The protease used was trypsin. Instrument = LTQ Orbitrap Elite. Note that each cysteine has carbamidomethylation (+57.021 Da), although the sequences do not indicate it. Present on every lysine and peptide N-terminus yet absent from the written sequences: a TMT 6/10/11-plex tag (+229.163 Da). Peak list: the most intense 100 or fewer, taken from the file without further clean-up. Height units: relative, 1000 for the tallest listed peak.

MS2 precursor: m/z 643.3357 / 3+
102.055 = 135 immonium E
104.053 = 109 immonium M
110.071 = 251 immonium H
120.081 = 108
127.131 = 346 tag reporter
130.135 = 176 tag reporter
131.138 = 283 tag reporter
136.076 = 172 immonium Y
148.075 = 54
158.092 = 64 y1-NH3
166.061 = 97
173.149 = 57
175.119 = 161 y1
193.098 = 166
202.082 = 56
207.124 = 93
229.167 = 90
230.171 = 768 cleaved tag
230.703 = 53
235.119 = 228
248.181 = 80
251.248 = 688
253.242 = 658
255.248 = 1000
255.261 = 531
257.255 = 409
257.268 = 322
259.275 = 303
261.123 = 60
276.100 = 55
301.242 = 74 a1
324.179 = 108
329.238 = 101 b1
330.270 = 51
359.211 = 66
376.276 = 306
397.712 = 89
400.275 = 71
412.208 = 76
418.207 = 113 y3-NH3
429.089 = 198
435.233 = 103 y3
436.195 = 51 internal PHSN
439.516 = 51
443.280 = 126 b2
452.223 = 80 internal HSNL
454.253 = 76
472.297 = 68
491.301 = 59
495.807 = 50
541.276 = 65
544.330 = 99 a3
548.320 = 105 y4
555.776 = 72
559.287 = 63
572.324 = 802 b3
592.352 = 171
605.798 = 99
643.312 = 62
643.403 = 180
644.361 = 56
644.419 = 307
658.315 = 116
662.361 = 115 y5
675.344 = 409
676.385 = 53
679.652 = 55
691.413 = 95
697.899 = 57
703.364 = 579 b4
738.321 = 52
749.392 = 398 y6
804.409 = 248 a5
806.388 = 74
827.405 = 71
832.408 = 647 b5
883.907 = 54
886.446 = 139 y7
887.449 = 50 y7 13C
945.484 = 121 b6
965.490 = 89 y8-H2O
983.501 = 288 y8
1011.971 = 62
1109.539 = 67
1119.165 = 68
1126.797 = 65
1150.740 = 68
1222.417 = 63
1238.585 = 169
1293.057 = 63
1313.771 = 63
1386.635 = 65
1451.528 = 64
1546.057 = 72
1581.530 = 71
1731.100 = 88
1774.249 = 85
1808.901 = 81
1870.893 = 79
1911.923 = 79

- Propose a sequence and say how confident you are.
  VNEMEIPHSNLPYR (0.99)

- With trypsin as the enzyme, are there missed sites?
  None were missed.

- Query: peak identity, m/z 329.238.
  m/z 329.238 = b1; the first residue (V), charge 1+.

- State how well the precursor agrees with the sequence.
  With a calculated m/z of 643.3348, the error comes to +1.5 ppm.

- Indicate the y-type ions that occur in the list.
  y1, y3, y4, y5, y6, y7 and y8.